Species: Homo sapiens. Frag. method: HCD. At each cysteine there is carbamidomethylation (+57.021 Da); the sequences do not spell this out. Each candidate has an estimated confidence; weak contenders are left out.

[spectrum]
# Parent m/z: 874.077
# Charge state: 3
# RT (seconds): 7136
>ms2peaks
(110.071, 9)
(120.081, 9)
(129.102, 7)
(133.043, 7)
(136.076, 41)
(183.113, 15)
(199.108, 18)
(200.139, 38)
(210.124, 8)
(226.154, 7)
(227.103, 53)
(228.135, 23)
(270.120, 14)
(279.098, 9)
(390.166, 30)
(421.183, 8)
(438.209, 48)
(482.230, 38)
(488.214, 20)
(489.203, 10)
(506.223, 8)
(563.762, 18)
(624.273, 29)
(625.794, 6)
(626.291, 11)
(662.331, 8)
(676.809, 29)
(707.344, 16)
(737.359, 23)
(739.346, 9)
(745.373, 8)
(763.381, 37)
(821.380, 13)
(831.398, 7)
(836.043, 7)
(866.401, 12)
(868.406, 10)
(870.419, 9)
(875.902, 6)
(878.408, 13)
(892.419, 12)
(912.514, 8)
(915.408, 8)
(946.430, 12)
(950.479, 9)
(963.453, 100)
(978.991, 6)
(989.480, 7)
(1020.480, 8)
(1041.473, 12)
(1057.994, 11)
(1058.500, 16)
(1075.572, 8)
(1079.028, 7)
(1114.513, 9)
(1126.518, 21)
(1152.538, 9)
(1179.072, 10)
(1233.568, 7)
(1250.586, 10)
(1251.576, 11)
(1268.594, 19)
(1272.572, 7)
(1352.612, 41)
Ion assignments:
110.07  immonium H
133.04  immonium C(cam)
136.08  immonium Y
199.11  internal TP
200.14  a2
210.12  b2-H2O
226.15  internal PK
227.10  internal PE
228.14  b2
270.12  y2
279.10  internal YD
390.17  internal PEY
421.18  y4-NH3
438.21  y4
482.23  y9(2+)
488.21  b4-H2O
489.20  b4-NH3
506.22  b4
563.76  y10(2+)
624.27  y6
625.79  b10-H2O(2+)
626.29  b10-NH3(2+)
662.33  internal PKYCL
676.81  y12(2+)
737.36  y7
763.38  internal PKYCLT
866.40  y8
946.43  y9-NH3
963.45  y9
1057.99  y18(2+)
1058.50  y18(2+) isotope
1126.52  y10
1250.59  b10-H2O
1251.58  b10-NH3
1268.59  b10
1352.61  y12
Rank 1: QVYDPKYCLTPEYPELGEPAHN
Assignment confidence: fairly high, 90%
Mods: only the fixed ones
Neutral mass: 2619.209 Da